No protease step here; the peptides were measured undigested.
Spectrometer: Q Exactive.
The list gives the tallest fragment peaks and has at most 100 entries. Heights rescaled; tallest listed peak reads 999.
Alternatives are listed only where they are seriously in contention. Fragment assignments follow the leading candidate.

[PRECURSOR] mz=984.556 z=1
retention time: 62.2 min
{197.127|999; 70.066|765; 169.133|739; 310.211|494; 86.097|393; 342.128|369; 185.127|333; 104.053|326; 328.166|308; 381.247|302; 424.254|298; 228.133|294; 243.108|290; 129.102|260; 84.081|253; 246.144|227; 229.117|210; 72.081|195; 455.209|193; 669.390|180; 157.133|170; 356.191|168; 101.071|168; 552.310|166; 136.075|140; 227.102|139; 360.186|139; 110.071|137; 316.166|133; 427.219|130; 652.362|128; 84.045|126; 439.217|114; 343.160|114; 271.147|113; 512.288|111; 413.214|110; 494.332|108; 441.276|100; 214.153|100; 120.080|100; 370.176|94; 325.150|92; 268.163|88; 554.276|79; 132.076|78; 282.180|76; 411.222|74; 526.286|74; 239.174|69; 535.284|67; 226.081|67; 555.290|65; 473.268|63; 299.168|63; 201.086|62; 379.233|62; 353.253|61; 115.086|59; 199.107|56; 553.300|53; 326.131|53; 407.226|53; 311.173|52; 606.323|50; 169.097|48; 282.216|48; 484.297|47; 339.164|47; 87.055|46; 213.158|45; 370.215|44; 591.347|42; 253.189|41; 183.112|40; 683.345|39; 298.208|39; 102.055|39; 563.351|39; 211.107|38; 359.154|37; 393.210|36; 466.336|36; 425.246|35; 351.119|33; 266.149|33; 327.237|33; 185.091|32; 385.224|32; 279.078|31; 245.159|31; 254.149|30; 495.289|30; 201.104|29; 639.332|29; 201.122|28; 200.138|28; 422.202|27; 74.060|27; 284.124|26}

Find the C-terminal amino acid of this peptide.
Valine, V.

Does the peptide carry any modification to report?
No modification to report.

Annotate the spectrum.
P immonium 70.066 | V immonium 72.081 | Q-NH3 immonium 84.045 | L/I immonium 86.097 | N immonium 87.055 | Q immonium 101.071 | M immonium 104.053 | a2 157.133 | b2 185.127 | y2-H2O 228.133 | y2 246.144 | internal PVL 310.211 | b3 316.166 | internal MPV 328.166 | internal LNQ 356.191 | y3 360.186 | a4 385.224 | b4 413.214 | internal PVLN 424.254 | y4 473.268 | b5 512.288 | internal PVLNQ 552.310 | y6-NH3 652.362 | y6 669.390

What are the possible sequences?
ALMPVLNQV - high, 99%

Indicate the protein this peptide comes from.
Exosome complex component MTR3 (EXOSC6, Q5RKV6), residues 214 to 222.